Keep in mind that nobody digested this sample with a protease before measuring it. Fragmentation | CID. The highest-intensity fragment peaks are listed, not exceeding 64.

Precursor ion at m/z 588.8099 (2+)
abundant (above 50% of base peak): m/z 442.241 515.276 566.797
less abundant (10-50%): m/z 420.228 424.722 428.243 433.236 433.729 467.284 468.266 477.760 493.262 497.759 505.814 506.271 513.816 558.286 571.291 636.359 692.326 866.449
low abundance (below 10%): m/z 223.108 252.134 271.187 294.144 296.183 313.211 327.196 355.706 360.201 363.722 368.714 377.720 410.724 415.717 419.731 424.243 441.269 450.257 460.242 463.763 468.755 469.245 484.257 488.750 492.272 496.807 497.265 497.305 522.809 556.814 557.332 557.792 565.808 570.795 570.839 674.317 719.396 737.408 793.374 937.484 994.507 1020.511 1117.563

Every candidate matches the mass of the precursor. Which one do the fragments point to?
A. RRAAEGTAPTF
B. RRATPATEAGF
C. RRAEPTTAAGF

B, RRATPATEAGF. Per candidate, the matched b and y ions number 4 for A, 11 for B and 8 for C.

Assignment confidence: 0.99
Ions assigned:
ion	m/z
y2	223.108
y3	294.144
y7	692.326
y8	793.374
y10	1020.511
b2	313.211
b6²⁺	327.196
b7²⁺	377.720
b8²⁺	442.241
b9²⁺	477.760
b10²⁺	506.271
y7-H2O	674.317
b2-NH3	296.183
b4-H2O	467.284
b4-NH3	468.266
b6-NH3	636.359
b7-NH3	737.408
b7-H2O²⁺	368.714
b8-NH3	866.449
b8-H2O²⁺	433.236
b8-NH3²⁺	433.729
b9-NH3	937.484
b9-H2O²⁺	468.755
b9-NH3²⁺	469.245
b10-NH3	994.507
b10-H2O²⁺	497.265
b10-NH3²⁺	497.759